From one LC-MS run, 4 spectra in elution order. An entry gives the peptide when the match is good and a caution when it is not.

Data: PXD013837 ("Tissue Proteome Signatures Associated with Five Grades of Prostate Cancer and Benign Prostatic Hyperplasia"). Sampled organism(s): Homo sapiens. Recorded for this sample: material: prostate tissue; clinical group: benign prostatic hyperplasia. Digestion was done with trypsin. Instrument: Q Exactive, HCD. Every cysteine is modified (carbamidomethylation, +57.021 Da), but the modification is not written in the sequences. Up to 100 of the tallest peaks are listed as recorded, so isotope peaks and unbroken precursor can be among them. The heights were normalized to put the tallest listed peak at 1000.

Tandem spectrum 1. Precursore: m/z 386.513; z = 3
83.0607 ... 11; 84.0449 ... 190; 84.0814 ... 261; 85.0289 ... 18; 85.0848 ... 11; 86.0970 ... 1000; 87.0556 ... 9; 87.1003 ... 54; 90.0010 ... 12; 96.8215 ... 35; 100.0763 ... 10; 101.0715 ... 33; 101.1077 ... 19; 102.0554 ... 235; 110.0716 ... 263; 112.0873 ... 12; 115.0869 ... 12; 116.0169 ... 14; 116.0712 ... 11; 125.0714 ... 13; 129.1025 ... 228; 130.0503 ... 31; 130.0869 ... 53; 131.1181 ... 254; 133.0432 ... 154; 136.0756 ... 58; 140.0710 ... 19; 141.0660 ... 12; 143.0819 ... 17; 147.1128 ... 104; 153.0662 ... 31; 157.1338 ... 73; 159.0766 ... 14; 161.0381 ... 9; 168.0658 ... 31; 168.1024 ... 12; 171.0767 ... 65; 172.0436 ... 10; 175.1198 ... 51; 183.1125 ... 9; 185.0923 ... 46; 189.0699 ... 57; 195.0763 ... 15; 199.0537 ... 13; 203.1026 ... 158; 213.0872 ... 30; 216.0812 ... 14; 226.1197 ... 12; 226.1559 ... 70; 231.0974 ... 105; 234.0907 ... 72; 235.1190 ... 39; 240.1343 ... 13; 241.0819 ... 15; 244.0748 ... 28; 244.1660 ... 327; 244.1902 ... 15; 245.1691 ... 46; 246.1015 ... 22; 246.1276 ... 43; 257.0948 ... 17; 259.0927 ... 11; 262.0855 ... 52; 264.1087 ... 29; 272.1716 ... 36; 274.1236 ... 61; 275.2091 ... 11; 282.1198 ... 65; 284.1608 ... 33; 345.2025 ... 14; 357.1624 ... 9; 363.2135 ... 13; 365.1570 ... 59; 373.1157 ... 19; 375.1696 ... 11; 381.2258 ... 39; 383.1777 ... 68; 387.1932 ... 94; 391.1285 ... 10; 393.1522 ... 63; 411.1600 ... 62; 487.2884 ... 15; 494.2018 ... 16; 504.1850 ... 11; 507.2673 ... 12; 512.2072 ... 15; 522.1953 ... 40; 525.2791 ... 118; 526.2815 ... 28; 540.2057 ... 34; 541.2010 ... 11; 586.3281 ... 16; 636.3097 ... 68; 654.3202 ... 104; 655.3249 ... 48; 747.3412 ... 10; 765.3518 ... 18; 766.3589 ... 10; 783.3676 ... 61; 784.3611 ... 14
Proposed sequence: unassigned

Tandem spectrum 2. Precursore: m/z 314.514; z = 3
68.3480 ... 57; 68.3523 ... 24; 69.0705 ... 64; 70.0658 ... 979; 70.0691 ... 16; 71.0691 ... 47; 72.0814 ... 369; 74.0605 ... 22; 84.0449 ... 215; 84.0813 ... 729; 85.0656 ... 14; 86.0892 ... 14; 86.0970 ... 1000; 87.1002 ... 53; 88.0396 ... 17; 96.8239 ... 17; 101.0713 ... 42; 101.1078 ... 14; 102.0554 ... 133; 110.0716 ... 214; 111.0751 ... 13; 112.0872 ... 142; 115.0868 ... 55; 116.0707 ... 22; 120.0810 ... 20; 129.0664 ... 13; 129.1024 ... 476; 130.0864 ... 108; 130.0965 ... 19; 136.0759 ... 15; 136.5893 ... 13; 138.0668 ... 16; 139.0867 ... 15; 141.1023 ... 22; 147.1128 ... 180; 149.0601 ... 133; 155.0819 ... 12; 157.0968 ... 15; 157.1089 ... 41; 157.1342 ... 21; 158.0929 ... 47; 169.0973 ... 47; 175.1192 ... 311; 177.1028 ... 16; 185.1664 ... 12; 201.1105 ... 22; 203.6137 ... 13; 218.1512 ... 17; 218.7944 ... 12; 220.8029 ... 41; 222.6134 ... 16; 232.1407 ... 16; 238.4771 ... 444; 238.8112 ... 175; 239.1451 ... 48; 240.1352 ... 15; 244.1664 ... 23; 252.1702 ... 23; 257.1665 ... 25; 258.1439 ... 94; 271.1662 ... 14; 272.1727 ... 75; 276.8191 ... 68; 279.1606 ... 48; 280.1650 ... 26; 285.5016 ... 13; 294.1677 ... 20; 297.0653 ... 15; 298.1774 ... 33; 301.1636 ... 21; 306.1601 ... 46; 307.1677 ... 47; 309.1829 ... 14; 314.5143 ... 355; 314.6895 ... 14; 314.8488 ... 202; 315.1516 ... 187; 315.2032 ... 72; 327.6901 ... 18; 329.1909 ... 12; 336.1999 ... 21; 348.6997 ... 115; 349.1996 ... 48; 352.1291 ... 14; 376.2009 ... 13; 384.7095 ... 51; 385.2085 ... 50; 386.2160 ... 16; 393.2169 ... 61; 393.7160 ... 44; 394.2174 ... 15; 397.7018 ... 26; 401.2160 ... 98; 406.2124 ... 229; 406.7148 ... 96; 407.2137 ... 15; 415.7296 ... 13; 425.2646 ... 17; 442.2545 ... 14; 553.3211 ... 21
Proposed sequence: unidentified

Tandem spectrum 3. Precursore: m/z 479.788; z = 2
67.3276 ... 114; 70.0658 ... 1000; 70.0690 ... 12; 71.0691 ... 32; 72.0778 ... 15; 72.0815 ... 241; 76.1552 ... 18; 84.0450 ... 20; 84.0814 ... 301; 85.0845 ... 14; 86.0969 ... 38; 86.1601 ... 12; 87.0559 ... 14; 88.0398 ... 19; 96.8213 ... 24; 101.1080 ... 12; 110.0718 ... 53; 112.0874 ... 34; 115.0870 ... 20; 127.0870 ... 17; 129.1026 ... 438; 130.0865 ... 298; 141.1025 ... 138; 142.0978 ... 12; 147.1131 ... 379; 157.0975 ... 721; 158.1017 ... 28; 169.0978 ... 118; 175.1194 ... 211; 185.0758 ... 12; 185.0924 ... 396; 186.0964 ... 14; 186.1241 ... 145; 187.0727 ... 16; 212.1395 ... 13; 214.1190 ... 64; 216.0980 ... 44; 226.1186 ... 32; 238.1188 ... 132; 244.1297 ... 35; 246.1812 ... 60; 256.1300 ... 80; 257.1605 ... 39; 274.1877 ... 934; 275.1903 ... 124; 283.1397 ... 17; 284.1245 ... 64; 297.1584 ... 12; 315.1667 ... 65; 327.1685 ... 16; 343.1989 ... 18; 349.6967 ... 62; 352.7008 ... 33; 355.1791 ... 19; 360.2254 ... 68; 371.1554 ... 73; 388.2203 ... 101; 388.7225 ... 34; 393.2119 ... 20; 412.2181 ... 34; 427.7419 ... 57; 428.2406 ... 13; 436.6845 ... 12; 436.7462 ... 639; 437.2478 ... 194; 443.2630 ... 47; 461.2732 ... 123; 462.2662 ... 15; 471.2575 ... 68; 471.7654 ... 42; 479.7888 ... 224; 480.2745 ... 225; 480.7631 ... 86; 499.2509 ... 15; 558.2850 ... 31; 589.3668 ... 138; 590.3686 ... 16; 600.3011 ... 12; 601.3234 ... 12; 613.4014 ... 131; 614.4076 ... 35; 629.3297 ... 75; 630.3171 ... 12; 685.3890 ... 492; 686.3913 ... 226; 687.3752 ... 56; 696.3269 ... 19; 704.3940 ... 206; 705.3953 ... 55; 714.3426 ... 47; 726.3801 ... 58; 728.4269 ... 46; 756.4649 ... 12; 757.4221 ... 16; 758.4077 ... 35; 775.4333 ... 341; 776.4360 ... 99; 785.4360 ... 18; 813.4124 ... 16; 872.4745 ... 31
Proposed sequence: no confident match

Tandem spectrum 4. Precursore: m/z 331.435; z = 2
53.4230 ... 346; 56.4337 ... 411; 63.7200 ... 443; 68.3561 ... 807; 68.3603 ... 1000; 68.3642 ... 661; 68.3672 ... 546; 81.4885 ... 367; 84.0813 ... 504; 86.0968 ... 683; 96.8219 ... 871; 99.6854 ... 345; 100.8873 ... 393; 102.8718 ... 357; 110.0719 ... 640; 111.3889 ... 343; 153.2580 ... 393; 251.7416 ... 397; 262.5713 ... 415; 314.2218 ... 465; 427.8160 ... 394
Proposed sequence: unidentified